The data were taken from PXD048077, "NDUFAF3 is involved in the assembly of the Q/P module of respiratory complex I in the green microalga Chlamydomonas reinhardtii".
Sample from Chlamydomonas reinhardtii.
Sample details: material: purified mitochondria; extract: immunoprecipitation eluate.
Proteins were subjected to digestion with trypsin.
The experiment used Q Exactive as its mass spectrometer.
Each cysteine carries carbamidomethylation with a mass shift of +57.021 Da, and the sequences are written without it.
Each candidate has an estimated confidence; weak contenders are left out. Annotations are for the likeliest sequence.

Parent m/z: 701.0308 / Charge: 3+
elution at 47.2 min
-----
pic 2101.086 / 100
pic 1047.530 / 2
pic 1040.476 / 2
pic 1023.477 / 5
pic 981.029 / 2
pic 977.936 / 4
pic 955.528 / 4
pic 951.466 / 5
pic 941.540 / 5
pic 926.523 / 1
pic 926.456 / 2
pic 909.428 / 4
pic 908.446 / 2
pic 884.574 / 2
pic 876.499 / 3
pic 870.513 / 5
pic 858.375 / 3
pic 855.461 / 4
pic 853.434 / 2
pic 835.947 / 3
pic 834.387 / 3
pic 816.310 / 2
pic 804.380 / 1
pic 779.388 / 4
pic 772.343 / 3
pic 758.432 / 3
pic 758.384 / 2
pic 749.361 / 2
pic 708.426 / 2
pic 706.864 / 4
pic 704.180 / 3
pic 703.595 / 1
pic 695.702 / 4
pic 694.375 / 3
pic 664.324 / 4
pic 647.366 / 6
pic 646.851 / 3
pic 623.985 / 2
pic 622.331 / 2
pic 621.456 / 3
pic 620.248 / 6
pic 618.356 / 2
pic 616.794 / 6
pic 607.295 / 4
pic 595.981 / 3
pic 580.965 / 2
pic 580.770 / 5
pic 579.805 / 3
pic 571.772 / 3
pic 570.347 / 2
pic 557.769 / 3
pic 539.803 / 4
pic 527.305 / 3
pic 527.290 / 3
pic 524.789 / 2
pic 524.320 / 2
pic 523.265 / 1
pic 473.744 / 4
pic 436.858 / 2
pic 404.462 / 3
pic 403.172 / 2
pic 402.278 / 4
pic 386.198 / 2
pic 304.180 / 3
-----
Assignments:
870.513: y9+
941.540: y10+ +A
539.803: y11++ +H
646.851: y13++ +VN[Deamidated]
908.446: b9+
1023.477: b10+ +N[Deamidated]
580.770: b11++ +H
779.388: b16++
527.290: y5-NH3+
571.772: b11-H2O++
607.295: b12-H2O++
664.324: b13-NH3++
2101.086: p+
Candidate sequences:
1. DALHGLSDVN[Deamidated]HALGGVQAGLR (strong, 85%)
Calculated mass: 2100.0712 Da
Error: -0.3 ppm
Matched intensity: 50%
Bonds covered: 6 of 20
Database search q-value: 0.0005
Order taken from the database: D1-D8, L13-V16, Q17-R21